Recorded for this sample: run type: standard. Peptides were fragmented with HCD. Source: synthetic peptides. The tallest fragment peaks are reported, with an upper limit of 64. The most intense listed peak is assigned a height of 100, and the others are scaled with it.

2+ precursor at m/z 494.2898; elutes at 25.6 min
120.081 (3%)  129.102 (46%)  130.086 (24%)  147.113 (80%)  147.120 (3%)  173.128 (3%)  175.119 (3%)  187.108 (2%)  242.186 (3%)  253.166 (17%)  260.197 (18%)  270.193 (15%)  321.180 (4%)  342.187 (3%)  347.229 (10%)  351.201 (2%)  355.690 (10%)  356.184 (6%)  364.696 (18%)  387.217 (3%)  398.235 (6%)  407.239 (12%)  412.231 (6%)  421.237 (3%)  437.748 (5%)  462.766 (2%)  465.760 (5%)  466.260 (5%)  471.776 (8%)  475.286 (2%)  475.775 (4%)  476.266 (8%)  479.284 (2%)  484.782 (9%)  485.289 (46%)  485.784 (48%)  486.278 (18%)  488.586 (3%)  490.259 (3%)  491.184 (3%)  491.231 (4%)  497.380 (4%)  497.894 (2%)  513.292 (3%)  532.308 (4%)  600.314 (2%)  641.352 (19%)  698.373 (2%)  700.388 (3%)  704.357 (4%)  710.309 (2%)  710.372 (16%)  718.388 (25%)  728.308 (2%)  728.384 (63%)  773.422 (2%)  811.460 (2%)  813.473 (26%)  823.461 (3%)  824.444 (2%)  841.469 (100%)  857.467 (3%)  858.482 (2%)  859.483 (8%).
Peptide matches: {"IRWGQSIK": "99%"}
Modifications: none
Monoisotopic mass: 986.5661 Da
Error: -1.1 ppm
Matched intensity: 75%
Backbone bonds with an ion: 7 of 7
Order taken from the database: none
Peak identities: [(129.10, "y1-H2O"), (130.09, "y1-NH3"), (147.11, "y1"), (242.19, "y2-H2O"), (253.17, "b2-NH3"), (260.20, "y2"), (270.19, "b2"), (321.18, "b5^2"), (347.23, "y3"), (355.69, "b6-H2O^2"), (356.18, "b6-NH3^2"), (364.70, "b6^2"), (412.23, "b7-H2O^2"), (421.24, "b7^2"), (437.75, "y7^2"), (475.29, "y4"), (485.29, "prec-H2O^2"), (513.29, "b4"), (532.31, "y5"), (641.35, "b5"), (700.39, "a6"), (710.37, "b6-H2O"), (718.39, "y6"), (728.38, "b6"), (813.47, "a7"), (823.46, "b7-H2O"), (824.44, "b7-NH3"), (841.47, "b7"), (857.47, "y7-NH3")]